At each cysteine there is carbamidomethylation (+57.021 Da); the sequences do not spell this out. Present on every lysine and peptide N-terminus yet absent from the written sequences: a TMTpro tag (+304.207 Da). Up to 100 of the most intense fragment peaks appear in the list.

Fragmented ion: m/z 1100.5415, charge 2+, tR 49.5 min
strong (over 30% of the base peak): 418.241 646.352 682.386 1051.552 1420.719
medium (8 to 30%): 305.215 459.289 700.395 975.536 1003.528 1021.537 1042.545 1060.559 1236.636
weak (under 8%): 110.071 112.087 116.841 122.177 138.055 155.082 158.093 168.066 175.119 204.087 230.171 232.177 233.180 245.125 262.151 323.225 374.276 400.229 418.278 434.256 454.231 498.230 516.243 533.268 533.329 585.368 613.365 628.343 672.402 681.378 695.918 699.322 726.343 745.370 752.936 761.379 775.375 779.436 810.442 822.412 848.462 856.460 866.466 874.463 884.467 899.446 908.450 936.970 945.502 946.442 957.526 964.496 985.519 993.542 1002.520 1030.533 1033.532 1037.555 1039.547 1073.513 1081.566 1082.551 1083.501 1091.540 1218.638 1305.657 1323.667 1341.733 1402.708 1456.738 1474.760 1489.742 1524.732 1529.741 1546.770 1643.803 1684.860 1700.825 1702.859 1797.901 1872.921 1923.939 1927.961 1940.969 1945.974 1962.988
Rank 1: PGPGS[+79.9663]PSHPGALDLDGVSR
Confidence: almost certain, 98%
Also possible: -
Chemical formula: C85[13C]7H148N25[15N]2O33P
Precursor error: +1.7 ppm
Intensity explained: 70%
Bond coverage: 14 of 18
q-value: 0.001
Taxon: Homo sapiens
Fragment ions: 110.071 (immonium H); 112.087 (immonium R-NH3); 155.082 (int GP); 158.093 (y(1)-NH3); 175.119 (y(1)); 245.125 (y(2)-NH3); 262.151 (y(2)); 305.215 (intact tag); 374.276 (a(1)); 400.229 (y(4)-H2O); 418.241 (y(4)); 454.231 (int PGALD); 459.289 (b(2)); 516.243 (y(5)-NH3); 533.268 (y(5)); 585.368 (a(4)); 613.365 (b(4)); 628.343 (y(6)-H2O); 646.352 (y(6)); 682.386 (b(5)-H3PO4); 745.370 (y(15)-H3PO4²⁺); 761.379 (y(7)); 779.436 (b(6)-H3PO4); 822.412 (y(17)-H3PO4²⁺); 856.460 (y(8)-H2O); 866.466 (b(7)-H3PO4); 874.463 (y(8)); 945.502 (y(9)); 946.442 (b(7)-H2O); 964.496 (b(18)-H3PO4²⁺); 1002.520 (y(10)); 1003.528 (b(8)-H3PO4); 1051.552 (parent-H3PO4²⁺); 1081.566 (y(11)-H2O); 1082.551 (y(11)-NH3); 1083.501 (b(8)-H2O); 1091.540 (parent-H2O²⁺); 1236.636 (y(12)); 1305.657 (y(13)-H2O); 1323.667 (y(13)); 1341.733 (b(12)-H3PO4); 1402.708 (y(14)-H2O); 1420.719 (y(14)); 1489.742 (y(15)-H3PO4); 1546.770 (y(16)-H3PO4); 1643.803 (y(17)-H3PO4); 1684.860 (b(15)-H3PO4); 1700.825 (y(18)-H3PO4)

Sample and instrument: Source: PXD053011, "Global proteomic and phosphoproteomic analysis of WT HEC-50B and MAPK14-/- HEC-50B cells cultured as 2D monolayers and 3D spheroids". Organism(s): Homo sapiens. Sample details: strain: HEC-50B; material: cells; time: 12 days culture; extract: phosphopeptides (Fe-NTA enrichment); mixed conditions: wild type and MAPK14 knockout, 2D monolayer and 3D spheroid; fraction: 3. The protein sample was treated with trypsin for digestion. Measured on Orbitrap Exploris 480 (HCD).